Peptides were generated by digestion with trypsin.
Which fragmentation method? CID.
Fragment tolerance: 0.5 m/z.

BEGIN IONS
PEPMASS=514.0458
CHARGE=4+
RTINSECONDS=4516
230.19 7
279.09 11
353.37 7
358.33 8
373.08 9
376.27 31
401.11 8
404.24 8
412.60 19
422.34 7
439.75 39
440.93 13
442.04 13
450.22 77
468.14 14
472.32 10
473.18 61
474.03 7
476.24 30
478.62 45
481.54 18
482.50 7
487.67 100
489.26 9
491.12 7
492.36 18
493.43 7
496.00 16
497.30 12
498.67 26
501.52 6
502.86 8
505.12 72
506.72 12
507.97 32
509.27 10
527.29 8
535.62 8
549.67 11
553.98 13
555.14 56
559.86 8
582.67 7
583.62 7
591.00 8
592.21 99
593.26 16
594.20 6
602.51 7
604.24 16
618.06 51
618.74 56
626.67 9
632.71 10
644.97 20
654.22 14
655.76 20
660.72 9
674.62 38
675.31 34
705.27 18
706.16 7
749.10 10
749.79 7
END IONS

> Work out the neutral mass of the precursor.
2052.154 Da, which is the difference m/z − 1.00728 multiplied by 4.

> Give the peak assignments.
592.21,y(3) or a(3)
450.22,b(9) 3+
505.12,y(2)
618.74,b(8) 2+
478.62,y(6) 2+ or y(10) 3+
674.62,b(9) 2+
376.27,y(1)
492.36,b(2)
705.27,y(4)
549.67,b(7) 2+
660.72,y(9) 2+
706.16,y(4) iso1
493.43,b(2) iso1

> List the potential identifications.
(tmt)-VYQNHVQHLISEK(tmt) [0.95]

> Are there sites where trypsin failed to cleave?
Zero missed sites.

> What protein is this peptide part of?
Rho GTPase-activating protein 5 (ARHGAP5, Q13017, Homo sapiens), residues 413 to 425; number of other genes with the same peptide: 1.

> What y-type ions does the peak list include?
y1, y2, y4 and y9.